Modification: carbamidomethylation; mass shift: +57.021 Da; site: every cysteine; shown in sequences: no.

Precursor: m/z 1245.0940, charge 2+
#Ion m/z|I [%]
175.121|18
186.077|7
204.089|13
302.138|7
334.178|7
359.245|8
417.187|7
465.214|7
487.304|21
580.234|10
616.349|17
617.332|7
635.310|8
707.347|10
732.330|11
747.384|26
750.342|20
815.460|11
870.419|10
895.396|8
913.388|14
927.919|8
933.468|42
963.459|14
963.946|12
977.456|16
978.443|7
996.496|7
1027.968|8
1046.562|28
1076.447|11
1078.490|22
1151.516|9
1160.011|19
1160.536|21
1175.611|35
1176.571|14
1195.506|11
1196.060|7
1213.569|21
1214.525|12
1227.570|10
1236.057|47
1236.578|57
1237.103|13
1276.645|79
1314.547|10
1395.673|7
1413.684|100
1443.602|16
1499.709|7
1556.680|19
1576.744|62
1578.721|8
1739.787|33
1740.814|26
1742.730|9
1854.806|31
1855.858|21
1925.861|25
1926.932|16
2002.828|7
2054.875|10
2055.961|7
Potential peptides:
* VAYTEADYYHTELWMEQALR (prob. 99%)
Elemental formula: C113H161N27O35S; Calculated mass: 2488.1369 Da; Precursor error: +14.7 ppm; Share of listed intensity explained: 71%; Backbone bonds with an ion: 17 of 19; Neutral mass: 2488.173 Da; Order not fixed by the main ion series: V1-A2, A18-L19
Ion assignments:
175.12 y1
334.18 b3
359.25 y3
487.30 y4
616.35 y5
635.31 b6
707.35 y11²⁺
732.33 b7-H2O
747.38 y6
750.34 b7
870.42 y13²⁺
895.40 b8-H2O
913.39 b8
927.92 y14²⁺
933.47 y7
963.46 y15²⁺
1027.97 y16²⁺
1046.56 y8
1076.45 b9
1078.49 y17²⁺
1151.52 y18-NH3²⁺
1160.01 y18²⁺
1175.61 y9
1195.51 b10-H2O
1236.06 p-H2O²⁺
1236.58 p-NH3²⁺
1276.65 y10
1314.55 b11
1395.67 y11-H2O
1413.68 y11
1443.60 b12
1556.68 b13
1576.74 y12
1739.79 y13
1925.86 y15
2002.83 b16

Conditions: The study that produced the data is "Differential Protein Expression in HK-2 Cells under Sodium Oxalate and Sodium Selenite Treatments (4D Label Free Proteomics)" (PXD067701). The sample was obtained from Homo sapiens. Conditions of this sample: strain: HK-2; material: cells; treatment: sodium oxalate. Digestion protease: trypsin. Spectra from Q Exactive, fragmentation method HCD.